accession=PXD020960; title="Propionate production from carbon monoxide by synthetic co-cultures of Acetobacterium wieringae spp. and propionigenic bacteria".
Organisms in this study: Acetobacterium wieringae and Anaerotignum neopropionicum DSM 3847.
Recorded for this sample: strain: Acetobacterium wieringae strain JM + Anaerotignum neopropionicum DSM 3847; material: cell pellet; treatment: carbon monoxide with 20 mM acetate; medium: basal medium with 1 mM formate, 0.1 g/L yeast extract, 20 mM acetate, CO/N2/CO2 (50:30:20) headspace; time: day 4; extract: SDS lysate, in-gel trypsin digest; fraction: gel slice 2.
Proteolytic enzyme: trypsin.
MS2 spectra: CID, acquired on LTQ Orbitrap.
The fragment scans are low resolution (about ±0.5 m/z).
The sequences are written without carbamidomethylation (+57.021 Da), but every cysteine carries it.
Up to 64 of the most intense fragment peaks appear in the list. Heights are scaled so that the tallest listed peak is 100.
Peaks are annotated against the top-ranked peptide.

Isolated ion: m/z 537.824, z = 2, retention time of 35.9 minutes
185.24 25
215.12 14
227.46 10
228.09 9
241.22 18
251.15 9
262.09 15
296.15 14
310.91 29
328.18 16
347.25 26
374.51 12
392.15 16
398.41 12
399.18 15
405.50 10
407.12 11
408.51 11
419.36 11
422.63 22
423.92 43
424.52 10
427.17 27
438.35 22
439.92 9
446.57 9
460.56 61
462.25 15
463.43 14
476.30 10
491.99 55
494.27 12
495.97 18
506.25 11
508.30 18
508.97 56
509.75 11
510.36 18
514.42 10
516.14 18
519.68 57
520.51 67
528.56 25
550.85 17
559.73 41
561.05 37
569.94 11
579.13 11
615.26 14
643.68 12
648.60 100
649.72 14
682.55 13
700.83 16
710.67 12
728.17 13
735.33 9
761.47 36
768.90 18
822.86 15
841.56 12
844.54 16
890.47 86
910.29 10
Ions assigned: 347.25 is y3 +LSK | 460.56 is y4 +L | 561.05 is y5 +T | 648.60 is y6 +S | 761.47 is y7 +I | 890.47 is y8 +E | 185.24 is b2 +AL | 427.17 is b4 +EI | 514.42 is b5 +S | 615.26 is b6 +T | 841.56 is b8 +LL | 296.15 is b3-H2O | 399.18 is a4 | 649.72 is y6 M+1
Best candidate: ALEISTLLSK
Match confidence: 99%
Modifications: none
Calculated mass: 1073.6332 Da
Explained intensity: 34%
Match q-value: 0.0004
Protein match: Glycine--tRNA ligase (glyQS, A0A1F2PF44)
Species: Acetobacterium wieringae
Order taken from the database: A1-L2, S9-K10